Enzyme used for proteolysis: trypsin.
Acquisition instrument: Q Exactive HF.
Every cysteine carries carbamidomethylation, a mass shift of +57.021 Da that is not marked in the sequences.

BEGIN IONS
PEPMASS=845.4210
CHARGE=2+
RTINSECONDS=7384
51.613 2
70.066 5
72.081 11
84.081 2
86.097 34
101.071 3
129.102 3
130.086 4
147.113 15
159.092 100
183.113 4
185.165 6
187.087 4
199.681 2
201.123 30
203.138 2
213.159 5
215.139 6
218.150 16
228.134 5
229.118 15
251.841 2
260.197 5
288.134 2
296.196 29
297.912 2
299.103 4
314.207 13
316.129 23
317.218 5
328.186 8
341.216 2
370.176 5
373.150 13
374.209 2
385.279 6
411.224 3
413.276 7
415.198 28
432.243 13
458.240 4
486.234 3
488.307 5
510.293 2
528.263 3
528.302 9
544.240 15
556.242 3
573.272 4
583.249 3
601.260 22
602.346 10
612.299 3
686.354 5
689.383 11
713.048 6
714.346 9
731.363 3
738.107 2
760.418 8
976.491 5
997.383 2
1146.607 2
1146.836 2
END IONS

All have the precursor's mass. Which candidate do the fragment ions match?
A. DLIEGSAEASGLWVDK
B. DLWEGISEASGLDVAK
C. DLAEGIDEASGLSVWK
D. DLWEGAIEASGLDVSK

DLWEGISEASGLDVAK, option B.

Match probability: 99%
Peak annotations: y(1) at 147.113, y(2) at 218.150, y(3) at 317.218, y(4) at 432.243, y(6) at 602.346, y(7) at 689.383, y(8) at 760.418, y(10) at 976.491, y(12) at 1146.607, y(14)++ at 731.363, b(2) at 229.118, b(3) at 415.198, b(4) at 544.240, b(5) at 601.260, b(6) at 714.346, y(1)-H2O at 129.102, y(1)-NH3 at 130.086, y(5)-NH3 at 528.302, b(5)-H2O at 583.249, a(2) at 201.123, a(6) at 686.354, internal-WE-CO at 288.134, internal-WE at 316.129, internal-LDV at 328.186, internal-WEG at 373.150, internal-LWEG at 486.234, imm(V) at 72.081, imm(K-NH3) at 84.081, imm(L/I) at 86.097, imm(W) at 159.092